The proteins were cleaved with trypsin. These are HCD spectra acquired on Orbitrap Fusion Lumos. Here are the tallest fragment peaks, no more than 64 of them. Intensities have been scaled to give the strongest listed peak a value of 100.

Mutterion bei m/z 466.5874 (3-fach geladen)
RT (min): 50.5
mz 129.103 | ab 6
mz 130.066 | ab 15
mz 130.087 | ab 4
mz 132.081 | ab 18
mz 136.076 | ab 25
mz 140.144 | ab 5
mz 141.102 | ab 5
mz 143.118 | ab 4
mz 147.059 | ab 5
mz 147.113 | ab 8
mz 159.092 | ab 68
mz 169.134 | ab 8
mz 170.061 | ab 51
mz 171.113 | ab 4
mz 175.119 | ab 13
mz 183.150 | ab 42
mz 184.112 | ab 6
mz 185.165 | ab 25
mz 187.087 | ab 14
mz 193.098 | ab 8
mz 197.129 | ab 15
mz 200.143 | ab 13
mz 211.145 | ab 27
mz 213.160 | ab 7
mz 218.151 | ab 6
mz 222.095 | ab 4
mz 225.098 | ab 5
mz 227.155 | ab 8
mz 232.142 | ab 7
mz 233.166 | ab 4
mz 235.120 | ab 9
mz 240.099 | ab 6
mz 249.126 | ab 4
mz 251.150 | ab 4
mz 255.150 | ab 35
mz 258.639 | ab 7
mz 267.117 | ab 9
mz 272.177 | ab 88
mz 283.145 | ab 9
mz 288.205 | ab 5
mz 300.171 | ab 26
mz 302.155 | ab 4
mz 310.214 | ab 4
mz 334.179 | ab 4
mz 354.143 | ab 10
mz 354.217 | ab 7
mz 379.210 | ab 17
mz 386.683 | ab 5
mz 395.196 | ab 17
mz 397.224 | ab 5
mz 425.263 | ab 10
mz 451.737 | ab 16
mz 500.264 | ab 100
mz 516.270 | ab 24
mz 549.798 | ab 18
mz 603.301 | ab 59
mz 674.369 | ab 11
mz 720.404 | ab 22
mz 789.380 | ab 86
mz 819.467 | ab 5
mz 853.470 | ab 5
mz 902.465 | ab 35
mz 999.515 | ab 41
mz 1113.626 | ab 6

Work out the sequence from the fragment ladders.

For precursor m/z 466.5874 and charge 3+: neutral mass 1396.740 Da.

The y-ion series, read from the C-terminus, with a start of 19.018 (water plus a proton):
y1 175.119: +156.101 = R
y2 232.142: +57.023 = G
y3 379.210: +147.068 = F
y4 516.270: +137.060 = H
y5 603.301: +87.031 = S
y6 789.380: +186.079 = W
y7 902.465: +113.085 = L/I
y8 999.515: +97.050 = P
Interval from the last y ion to the full peptide (MH+): 398.23 = a gap of unknown composition

What the steps support is {398.23}PLWSHFGR; they leave the rest open. Any L could be I.

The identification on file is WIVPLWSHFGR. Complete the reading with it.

398.23: WIV, 398.232 by calculation
Its calculated mass is 1396.740 Da, and the precursor gives 1396.740.

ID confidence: 0.99
Annotated peaks: 175.119 -> y1, 232.142 -> y2, 379.210 -> y3, 516.270 -> y4, 258.639 -> y4++, 603.301 -> y5, 302.155 -> y5++, 789.380 -> y6, 395.196 -> y6++, 902.465 -> y7, 451.737 -> y7++, 999.515 -> y8, 500.264 -> y8++, 549.798 -> y9++, 300.171 -> b2, 386.683 -> y6-NH3++, 272.177 -> a2, 169.134 -> int. VP-CO, 183.150 -> int. PL-CO, 185.165 -> int. IV-CO, 197.129 -> int. VP, 211.145 -> int. PL, 213.160 -> int. IV, 225.098 -> int. SH, 310.214 -> int. IVP, 397.224 -> int. PLW, 159.092 -> Imm-W